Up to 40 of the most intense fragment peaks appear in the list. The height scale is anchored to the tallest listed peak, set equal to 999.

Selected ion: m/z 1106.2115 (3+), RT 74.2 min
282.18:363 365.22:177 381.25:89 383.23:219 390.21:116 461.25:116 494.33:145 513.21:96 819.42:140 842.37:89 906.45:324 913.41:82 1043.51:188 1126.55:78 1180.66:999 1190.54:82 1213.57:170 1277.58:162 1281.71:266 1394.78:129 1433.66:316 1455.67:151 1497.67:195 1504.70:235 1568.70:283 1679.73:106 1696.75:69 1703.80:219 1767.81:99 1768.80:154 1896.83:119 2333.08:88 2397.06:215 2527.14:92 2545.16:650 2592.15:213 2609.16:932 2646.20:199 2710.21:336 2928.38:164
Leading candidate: VLIPAITPDWNSLEAQAGYSM[+15.9949]HSGGMLAGWK (prob. 99%)
Modified residues: oxidation on M21; Elemental formula: C149H226N38O44S2; Monoisotopic mass: 3315.6057 Da; Intensity explained: 73%; Bonds covered: 16 of 30; From protein: NAD(P)-dependent alcohol dehydrogenase (adh, A0A0B7H1Q9); Residues: 81-111; Precursor neutral mass: 3315.613 Da; Order taken from the database: V1-A5, P8-D9, W10-L13, G18-Y19, G24-L27, G29-K31
What each peak is: y3 (390.21), y4 (461.25), y8 (819.42), y9 (906.45), y10 (1043.51), y11 (1190.54), y12 (1277.58), y14 (1497.67), y15 (1568.70), y16 (1696.75), y17 (1767.81), y18 (1896.83), y22 (2397.06), y24 (2609.16), y25 (2710.21), b5 (494.33), y11-CH4SO (1126.55), y12-CH4SO (1213.57), y14-CH4SO (1433.66), y15-CH4SO (1504.70), y16-NH3 (1679.73), y17-CH4SO (1703.80), y22-CH4SO (2333.08), y24-CH4SO (2545.16), y24-NH3 (2592.15), y25-CH4SO (2646.20), int(IPA) (282.18), int(PAIT) (383.23), int(PDWN) (513.21)

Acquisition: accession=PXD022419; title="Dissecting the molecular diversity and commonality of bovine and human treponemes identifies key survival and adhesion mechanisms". Sample conditions: organism: Treponema phagedenis; material: cell pellet. Enzymatic digestion was performed using trypsin. Run on Q Exactive.